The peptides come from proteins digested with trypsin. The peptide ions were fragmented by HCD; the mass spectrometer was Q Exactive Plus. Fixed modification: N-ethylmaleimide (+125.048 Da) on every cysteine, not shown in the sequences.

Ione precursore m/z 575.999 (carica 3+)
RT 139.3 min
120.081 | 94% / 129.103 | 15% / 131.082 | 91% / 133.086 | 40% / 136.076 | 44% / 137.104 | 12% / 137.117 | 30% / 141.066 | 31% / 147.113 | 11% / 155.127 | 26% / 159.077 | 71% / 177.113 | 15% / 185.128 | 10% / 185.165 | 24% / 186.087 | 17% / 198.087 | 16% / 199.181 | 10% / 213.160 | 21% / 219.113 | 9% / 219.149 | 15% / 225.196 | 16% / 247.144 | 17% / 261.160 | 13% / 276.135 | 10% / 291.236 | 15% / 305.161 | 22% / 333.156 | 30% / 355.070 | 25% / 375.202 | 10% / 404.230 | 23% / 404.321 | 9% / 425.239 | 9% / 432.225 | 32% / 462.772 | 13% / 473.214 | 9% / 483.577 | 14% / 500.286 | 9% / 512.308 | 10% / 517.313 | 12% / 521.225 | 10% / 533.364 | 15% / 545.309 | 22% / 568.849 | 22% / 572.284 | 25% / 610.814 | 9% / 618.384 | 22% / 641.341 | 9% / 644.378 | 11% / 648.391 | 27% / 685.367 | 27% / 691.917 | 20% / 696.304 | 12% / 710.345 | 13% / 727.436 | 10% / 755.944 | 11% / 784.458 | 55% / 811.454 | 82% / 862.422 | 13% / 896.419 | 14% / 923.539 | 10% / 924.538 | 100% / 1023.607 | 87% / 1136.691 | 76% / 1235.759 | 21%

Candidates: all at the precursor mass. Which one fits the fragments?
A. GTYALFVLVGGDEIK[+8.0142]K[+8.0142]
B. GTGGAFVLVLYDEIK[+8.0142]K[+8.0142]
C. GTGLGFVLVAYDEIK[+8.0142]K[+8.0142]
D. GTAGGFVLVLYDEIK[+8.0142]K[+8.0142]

Answer: B
Matched b and y ions by option: 7 for A, 19 for B, 9 for C and 17 for D.

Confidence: 99%
Marked peaks:
924.538: y7
120.081: imm. F
131.082: a2
1023.607: y8
811.454: y6
1136.691: y9
159.077: b2
784.458: y14(2+)
136.076: imm. Y
141.066: b2-H2O
137.117: y1-H2O
333.156: int(GGAF)
685.367: b8-H2O
648.391: y5
155.127: y1
572.284: b7-H2O
185.165: int(VL-CO)
618.384: y10(2+)
568.849: y9(2+)
1235.759: y10
213.160: int(VL)
691.917: y11(2+)
247.144: int(FV)
186.087: int(GGA)
198.087: b3-H2O
291.236: y2
533.364: y4
219.149: int(FV-CO)
462.772: y7(2+)
755.944: y13(2+)
512.308: y8(2+)
727.436: y12(2+)
276.135: int(GAF)
521.225: int(LYDE)
375.202: int(GAFV)
473.214: b6-H2O
219.113: int(AF)
404.321: y3